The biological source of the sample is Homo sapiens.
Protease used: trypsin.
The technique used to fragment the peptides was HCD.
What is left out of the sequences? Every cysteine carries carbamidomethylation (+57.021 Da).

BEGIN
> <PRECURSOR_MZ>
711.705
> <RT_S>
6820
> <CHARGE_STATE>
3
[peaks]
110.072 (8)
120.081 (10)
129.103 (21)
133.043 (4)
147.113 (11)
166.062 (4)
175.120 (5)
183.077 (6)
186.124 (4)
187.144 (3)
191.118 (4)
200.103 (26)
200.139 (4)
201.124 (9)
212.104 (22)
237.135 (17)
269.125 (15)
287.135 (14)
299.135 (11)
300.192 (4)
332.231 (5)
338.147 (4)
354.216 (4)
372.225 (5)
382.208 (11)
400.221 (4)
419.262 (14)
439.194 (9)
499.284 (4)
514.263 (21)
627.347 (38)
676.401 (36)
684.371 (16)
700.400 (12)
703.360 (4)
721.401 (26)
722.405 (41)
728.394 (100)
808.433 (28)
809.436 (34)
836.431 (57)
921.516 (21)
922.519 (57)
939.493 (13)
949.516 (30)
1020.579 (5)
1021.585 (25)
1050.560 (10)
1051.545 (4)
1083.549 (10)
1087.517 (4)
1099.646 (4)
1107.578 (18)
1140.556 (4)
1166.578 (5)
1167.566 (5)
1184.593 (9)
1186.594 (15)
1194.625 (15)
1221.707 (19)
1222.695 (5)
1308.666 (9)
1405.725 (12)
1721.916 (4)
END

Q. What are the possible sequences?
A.
1) RDLELTPNSGTLCGSLSGKK (99%)

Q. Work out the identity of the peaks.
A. y1 = 147.113 | y3 = 332.231 | y4 = 419.262 | y7 = 676.401 | y8 = 836.431 | y9 = 949.516 | y10 = 1050.560 | y11 = 1107.578 | y12 = 1194.625 | y13 = 1308.666 | y14 = 1405.725 | y14++ = 703.360 | b4 = 514.263 | b5 = 627.347 | b6 = 728.394 | b8 = 939.493 | b10 = 1083.549 | b11 = 1184.593 | y1-H2O = 129.103 | b11-H2O = 1166.578 | b11-NH3 = 1167.566 | a6 = 700.400 | internal GK = 186.124 | internal SL = 201.124 | internal PN = 212.104 | internal PNS = 299.135 | imm C(cam) = 133.043